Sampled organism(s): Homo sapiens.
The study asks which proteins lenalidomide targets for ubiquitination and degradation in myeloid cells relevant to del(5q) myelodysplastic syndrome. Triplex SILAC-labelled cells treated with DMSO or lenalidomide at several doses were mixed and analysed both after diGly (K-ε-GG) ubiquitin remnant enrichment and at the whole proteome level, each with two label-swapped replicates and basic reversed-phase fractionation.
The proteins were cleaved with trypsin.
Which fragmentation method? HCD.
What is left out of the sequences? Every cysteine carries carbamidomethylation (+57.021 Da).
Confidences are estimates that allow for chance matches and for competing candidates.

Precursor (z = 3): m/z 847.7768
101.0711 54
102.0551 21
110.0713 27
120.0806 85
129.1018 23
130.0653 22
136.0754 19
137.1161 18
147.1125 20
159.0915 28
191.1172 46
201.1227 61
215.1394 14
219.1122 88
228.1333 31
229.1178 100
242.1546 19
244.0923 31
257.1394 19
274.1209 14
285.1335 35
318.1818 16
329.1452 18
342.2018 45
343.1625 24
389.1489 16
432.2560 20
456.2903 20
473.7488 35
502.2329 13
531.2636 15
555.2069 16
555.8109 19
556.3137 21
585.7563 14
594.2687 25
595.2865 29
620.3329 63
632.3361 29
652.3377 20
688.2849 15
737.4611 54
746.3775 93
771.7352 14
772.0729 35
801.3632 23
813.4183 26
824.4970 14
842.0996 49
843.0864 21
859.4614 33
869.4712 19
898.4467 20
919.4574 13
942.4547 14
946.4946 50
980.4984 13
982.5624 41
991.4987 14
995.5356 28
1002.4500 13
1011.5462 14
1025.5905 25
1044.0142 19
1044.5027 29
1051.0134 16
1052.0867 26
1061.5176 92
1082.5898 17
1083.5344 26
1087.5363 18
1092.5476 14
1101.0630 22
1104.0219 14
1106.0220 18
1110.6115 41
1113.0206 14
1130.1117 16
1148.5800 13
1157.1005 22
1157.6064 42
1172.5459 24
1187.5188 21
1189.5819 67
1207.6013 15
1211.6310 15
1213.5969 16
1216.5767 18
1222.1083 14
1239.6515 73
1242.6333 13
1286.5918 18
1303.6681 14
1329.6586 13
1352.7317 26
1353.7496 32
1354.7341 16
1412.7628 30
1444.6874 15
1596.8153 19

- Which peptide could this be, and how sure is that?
  VELLERELQELQDSLNAEREK
Probability: 99%
Also possible: none

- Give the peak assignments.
  101.07 imm. Q, 102.06 imm. E, 129.10 y1-H2O, 147.11 y1, 201.12 a2, 228.13 int LN, 229.12 b2, 244.09 int QD, 342.20 b3, 432.26 y3, 473.75 y8²⁺, 531.26 y9²⁺, 555.81 b9²⁺, 556.31 b9²⁺ isotope, 595.29 y10²⁺, 620.33 b10²⁺, 632.34 y5, 746.38 y6, 771.74 y19³⁺, 772.07 y19³⁺ isotope, 842.10 p-NH3³⁺, 859.46 y7, 869.47 b7, 946.49 y8, 982.56 b8, 1044.01 y17²⁺, 1044.50 y9-NH3, 1061.52 y9, 1110.61 b9, 1148.58 y19-NH3²⁺, 1157.10 y19²⁺, 1157.61 y19²⁺ isotope, 1172.55 y10-NH3, 1189.58 y10, 1239.65 b10, 1352.73 b11